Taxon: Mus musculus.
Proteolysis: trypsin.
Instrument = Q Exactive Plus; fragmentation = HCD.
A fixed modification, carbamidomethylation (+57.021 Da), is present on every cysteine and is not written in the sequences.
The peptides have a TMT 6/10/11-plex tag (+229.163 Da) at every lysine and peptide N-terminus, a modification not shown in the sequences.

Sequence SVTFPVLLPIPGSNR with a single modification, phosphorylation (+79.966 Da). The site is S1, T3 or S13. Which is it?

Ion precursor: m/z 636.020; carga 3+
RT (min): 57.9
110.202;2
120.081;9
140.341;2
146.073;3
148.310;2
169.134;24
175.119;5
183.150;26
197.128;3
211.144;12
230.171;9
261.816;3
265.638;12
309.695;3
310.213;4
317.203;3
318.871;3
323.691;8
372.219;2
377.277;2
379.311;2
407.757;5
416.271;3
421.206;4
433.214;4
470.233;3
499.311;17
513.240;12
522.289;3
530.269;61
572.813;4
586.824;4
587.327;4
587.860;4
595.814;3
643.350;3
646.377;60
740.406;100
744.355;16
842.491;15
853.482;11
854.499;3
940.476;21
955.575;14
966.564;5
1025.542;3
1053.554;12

Take b1 at 317.203 and b2 at 416.271: this evidence fits T3 and not S1. Agreement with y5 at 530.269, y7 at 740.406 and b6 at 940.476 is found for T3 but not for S13. It is on T3, making the peptide SVT[+79.9663]FPVLLPIPGSNR.

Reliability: 0.99
Peak identities: 175.12 is y1, 433.21 is y4, 530.27 is y5, 265.64 is y5++, 643.35 is y6, 740.41 is y7, 853.48 is y8, 317.20 is b1, 416.27 is b2, 744.36 is b4, 940.48 is b6, 1053.55 is b7, 513.24 is y5-NH3, 499.31 is b3-H3PO4, 646.38 is b4-H3PO4, 842.49 is b6-H3PO4, 955.58 is b7-H3PO4, 169.13 is int. PV-CO, 183.15 is int. LP-CO, 197.13 is int. PV, 211.14 is int. LP, 310.21 is int. PVL, 120.08 is imm(F), 230.17 is intact tag